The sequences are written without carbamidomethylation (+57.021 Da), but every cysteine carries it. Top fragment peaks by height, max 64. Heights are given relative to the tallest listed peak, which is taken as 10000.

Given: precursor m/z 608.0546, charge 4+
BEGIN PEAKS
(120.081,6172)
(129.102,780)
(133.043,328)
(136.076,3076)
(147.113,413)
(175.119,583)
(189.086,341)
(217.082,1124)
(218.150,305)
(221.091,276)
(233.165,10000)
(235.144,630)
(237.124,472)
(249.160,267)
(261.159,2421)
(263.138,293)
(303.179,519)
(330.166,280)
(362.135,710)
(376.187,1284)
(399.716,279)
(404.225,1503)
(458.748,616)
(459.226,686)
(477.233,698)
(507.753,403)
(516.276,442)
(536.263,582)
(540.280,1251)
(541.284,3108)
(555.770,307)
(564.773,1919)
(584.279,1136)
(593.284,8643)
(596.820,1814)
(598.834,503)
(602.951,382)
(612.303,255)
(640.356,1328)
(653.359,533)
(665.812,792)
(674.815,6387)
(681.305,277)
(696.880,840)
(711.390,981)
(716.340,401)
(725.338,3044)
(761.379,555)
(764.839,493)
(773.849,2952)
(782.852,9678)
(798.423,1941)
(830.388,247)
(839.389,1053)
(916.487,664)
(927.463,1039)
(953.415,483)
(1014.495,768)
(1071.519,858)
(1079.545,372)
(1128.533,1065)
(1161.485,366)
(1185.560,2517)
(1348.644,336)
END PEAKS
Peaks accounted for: 147.11 y1 +K | 218.15 y2 +A | 516.28 y5 +PSN | 916.49 y10 | 458.75 y10^2 | 1079.55 y11 +Y | 540.28 y11^2 | 596.82 y12^2 +L | 653.36 y13^2 +I | 696.88 y14^2 +S | 221.09 b2 +YG | 129.10 y1-H2O | 133.04 imm. C(cam) | 136.08 imm. Y
Peptide call: YGKEVADNCSILYGGSAKPSNAK
Est. probability: 90%
Also possible: nothing close
Mods: only the fixed ones
Formula: C104H165N29O36S
Monoisotopic mass: 2428.1693 Da
Intensity explained: 12%
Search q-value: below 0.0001
From protein: Triosephosphate isomerase (tpiA, A0A139LST5)
Residues: 198-220
Order taken from the database: Y1-G2, K3-C9, G14-K18, P19-N21
Probable second peptide in the scan: FIDTYGGGSESAVHTQR (3+), giving 175.12 y1 | 261.16 b2 | 303.18 y2 | 376.19 b3 | 404.23 y3 | 477.23 b4 | 541.28 y4 | 640.36 y5 | 711.39 y6 | 798.42 y7 | 927.46 y8 | 1014.50 y9 | 1071.52 y10 | 1128.53 y11 | 1185.56 y12

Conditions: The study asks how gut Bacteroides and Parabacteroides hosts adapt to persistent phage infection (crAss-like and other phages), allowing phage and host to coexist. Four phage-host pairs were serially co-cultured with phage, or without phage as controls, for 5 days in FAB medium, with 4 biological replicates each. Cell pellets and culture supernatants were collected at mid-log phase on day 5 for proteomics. Proteins were subjected to digestion with trypsin. Fragmentation by HCD; spectra measured on Orbitrap Exploris 480.